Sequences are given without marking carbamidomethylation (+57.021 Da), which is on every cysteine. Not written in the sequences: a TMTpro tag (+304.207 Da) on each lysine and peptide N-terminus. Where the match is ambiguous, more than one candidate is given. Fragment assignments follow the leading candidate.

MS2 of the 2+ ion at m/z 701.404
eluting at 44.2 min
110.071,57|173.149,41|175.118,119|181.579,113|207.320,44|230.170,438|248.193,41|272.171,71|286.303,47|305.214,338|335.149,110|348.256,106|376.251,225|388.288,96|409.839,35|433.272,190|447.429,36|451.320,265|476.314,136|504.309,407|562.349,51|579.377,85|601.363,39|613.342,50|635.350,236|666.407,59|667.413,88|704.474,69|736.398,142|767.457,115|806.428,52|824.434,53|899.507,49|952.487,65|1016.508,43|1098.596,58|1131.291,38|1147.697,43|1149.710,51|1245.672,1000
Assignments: 451.320: y(1) +K, 579.377: y(2) +Q, 666.407: y(3) +S, 767.457: y(4) +T, 376.251: b(1) +A, 433.272: b(2) +G, 504.309: b(3) +A, 635.350: b(4) +M, 736.398: b(5) +T, 562.349: y(2)-17, 348.256: a(1), 476.314: a(3), 305.214: intact tag
Best match: AGAMTSQK, very high
Modifications: only the fixed ones
Calculated monoisotopic mass: 1400.7943 Da
Cleavages seen: 7 of 7
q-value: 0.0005
Order taken from the database: none

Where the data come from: Taxonomy: Mus musculus. The sample: material: chondrocytes; extract: total protein (unenriched); fraction: 09. Protein cleavage by trypsin. The mass spectrometer used for acquisition was Orbitrap Fusion Lumos.